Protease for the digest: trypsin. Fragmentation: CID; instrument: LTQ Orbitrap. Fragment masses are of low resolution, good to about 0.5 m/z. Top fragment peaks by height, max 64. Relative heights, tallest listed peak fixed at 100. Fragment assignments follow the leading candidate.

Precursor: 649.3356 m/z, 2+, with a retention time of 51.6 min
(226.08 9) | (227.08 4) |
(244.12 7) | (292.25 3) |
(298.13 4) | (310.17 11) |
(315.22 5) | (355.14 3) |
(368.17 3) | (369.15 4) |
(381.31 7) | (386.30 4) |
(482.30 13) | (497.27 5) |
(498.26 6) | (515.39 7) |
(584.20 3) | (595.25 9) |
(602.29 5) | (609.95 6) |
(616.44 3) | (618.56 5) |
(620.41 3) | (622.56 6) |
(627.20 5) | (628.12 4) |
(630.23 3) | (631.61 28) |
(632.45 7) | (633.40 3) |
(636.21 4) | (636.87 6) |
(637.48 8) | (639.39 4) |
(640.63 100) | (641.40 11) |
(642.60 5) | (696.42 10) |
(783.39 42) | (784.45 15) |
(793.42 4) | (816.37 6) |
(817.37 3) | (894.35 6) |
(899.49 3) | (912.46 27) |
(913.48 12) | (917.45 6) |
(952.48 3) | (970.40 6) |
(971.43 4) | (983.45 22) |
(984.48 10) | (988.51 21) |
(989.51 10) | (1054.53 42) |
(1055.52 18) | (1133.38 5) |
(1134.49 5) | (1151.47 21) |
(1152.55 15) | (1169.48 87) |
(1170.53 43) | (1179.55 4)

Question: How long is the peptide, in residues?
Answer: Residue count: 12.

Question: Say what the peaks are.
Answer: 226.08 -> b2-H2O | 244.12 -> b2 | 292.25 -> y2-H2O | 298.13 -> b3-NH3 | 310.17 -> y2 | 315.22 -> b3 | 368.17 -> b4-H2O | 369.15 -> b4-NH3 | 381.31 -> y3 | 386.30 -> b4 | 482.30 -> y4 | 497.27 -> b5-H2O | 498.26 -> b5-NH3 | 584.20 -> b6-H2O | 595.25 -> y5 | 602.29 -> b6 | 640.63 -> p-H2O++ | 696.42 -> y6 | 783.39 -> y7 | 784.45 -> y7 iso1 | 816.37 -> b8 | 817.37 -> b8 iso1 | 894.35 -> y8-H2O | 899.49 -> b9-H2O | 912.46 -> y8 | 913.48 -> y8 iso1 | 917.45 -> b9 | 970.40 -> b10-H2O | 983.45 -> y9 | 984.48 -> y9 iso1 | 988.51 -> b10 | 989.51 -> b10 iso1 | 1054.53 -> y10 | 1055.52 -> y10 iso1 | 1151.47 -> b11 | 1169.48 -> y11 | 1170.53 -> y11 iso1

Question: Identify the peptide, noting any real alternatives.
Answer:
- KDAAESTLTAYK: 99%

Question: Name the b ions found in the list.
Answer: b2, b3, b4, b6, b8, b9, b10 and b11.

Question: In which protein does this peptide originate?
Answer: 14-3-3 domain-containing protein (KIW84_022222, A0A9D5B9N7, Pisum sativum), residues 187 to 198 (other genes whose proteins hold it: 1).

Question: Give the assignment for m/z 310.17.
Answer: Peak m/z 310.17 -> y2: the last 2 residues (YK), charge 1+.

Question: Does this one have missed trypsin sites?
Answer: It contains 1, located after K1.